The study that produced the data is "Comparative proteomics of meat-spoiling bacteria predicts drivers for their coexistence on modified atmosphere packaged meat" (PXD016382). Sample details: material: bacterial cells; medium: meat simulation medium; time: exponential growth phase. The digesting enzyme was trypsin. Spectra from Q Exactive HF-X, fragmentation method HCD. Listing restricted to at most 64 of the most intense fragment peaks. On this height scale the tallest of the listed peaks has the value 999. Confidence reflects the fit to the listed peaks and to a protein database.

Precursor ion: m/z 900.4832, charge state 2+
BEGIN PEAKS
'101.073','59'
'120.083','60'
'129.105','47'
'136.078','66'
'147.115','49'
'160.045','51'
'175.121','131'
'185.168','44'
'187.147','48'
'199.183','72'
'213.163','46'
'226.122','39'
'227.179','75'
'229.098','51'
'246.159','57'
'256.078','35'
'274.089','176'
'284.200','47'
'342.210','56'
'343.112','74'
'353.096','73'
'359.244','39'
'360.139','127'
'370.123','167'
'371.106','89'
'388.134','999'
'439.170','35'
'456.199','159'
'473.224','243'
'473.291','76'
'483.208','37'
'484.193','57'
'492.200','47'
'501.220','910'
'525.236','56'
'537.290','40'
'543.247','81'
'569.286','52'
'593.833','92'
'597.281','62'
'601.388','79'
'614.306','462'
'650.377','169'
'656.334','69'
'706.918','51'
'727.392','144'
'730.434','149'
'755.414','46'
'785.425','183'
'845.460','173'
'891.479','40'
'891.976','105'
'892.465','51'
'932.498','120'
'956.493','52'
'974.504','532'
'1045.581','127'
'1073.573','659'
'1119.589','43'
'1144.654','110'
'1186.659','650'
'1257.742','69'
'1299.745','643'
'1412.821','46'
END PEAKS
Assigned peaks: 175.12 is y1 | 246.16 is y2 | 359.24 is y3 | 473.29 is y4 | 601.39 is y5 | 730.43 is y6 | 845.46 is y7 | 974.50 is y8 | 1073.57 is y9 | 537.29 is y9^2 | 1186.66 is y10 | 593.83 is y10^2 | 1299.75 is y11 | 650.38 is y11^2 | 1412.82 is y12 | 706.92 is y12^2 | 160.05 is b1 | 274.09 is b2 | 388.13 is b3 | 501.22 is b4 | 614.31 is b5 | 727.39 is b6 | 956.49 is y8-18 | 256.08 is b2-18 | 370.12 is b3-18 | 371.11 is b3-17 | 483.21 is b4-18 | 484.19 is b4-17 | 597.28 is b5-17 | 360.14 is a3 | 473.22 is a4 | 891.48 is precursor-18^2 | 891.98 is precursor-17^2 | 185.17 is int LV-28 | 199.18 is int IL-28 | 213.16 is int LV | 227.18 is int IL | 229.10 is int NN | 342.21 is int LVE
Assignment: (+27.99)-MNNILLVEDEKNLAR
Match probability: 80%
Neutral mass: 1798.952 Da